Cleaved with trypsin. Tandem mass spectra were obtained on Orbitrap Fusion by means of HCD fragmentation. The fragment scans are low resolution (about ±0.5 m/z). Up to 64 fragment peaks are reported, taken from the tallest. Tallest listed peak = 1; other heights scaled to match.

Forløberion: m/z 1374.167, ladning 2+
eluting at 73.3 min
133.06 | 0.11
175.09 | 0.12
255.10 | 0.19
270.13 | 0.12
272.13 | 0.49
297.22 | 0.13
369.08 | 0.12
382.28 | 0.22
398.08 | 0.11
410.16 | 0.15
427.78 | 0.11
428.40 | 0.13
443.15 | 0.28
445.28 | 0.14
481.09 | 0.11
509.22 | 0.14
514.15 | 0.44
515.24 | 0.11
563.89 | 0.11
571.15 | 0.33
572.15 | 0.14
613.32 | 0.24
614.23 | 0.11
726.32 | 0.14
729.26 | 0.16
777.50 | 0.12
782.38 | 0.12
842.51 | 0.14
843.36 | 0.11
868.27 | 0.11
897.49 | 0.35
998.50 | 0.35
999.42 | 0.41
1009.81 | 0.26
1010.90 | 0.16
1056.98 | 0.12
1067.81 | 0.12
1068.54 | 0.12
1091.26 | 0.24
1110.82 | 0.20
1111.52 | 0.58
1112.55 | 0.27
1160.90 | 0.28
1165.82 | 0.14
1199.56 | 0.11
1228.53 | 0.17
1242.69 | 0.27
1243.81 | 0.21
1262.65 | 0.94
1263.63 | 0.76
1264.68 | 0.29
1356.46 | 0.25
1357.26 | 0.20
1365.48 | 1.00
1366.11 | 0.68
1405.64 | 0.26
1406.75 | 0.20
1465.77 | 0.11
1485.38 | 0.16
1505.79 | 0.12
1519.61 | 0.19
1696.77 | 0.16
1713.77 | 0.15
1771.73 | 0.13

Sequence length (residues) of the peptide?
A total of 27 residues.

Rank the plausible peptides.
EAGGIVSDFTGGHNYMLTGNIVAGNPR
Estimated confidence: 0.99

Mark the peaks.
175.09 y1 | 272.13 y2 | 443.15 y4 | 514.15 y5 | 613.32 y6 | 726.32 y7 | 897.49 y9 | 998.50 y10 | 1111.52 y11 | 1242.69 y12 | 1405.64 y13 | 1519.61 y14 | 1713.77 y16 | 614.23 b7 | 729.26 b8 | 1228.53 b13 | 255.10 y2-NH3 | 369.08 y3-NH3 | 1696.77 y16-NH3 | 410.16 b5-H2O | 509.22 b6-H2O | 1365.48 prec-H2O²⁺ | 1366.11 prec-NH3²⁺ | 515.24 y5 isotope | 1112.55 y11 isotope | 1243.81 y12 isotope | 1406.75 y13 isotope